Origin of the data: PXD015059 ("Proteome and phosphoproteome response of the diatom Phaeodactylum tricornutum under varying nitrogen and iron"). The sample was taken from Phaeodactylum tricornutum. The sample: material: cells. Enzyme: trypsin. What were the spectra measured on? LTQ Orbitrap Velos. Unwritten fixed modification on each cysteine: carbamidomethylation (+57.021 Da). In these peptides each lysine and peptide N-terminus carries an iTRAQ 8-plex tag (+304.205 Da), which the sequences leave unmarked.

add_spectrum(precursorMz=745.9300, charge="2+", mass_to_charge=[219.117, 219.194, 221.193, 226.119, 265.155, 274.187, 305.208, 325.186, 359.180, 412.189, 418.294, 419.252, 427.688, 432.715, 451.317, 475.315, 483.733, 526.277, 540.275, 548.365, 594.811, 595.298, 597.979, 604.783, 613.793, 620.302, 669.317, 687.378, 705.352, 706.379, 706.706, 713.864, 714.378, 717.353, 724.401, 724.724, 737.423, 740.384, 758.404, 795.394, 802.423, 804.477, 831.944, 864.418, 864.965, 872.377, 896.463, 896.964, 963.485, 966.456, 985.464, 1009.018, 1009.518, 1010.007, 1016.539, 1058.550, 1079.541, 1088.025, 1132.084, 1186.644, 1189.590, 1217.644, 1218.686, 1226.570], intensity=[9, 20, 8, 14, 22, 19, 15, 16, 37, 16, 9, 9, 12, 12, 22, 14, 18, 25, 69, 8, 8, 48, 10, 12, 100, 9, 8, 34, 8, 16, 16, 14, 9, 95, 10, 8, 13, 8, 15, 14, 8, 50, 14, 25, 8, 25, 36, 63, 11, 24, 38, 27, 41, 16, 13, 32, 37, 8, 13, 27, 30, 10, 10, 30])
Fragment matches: 274.187 (y2), 687.378 (y6), 1016.539 (y9), 475.315 (b2), 804.477 (b5), 548.365 (a3), 737.423 (parent-NH3²⁺)
Proposed sequence: GLTIDIGNEVR (fairly high, 90%)
Elemental formula: C57[13C]7H111N18[15N]O21; Calculated mass: 1489.8407 Da; Precursor mass error: +3.2 ppm; Intensity explained: 11%; Cleavages seen: 3 of 10; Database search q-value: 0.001; Protein: t-SNARE coiled-coil homology domain-containing protein (PTTT1_LOCUS25420, A0A8J9TDR5); Protein's organism: Phaeodactylum tricornutum; Residues whose order the peaks leave open: G1-L2, T3-D5, I6-E9, V10-R11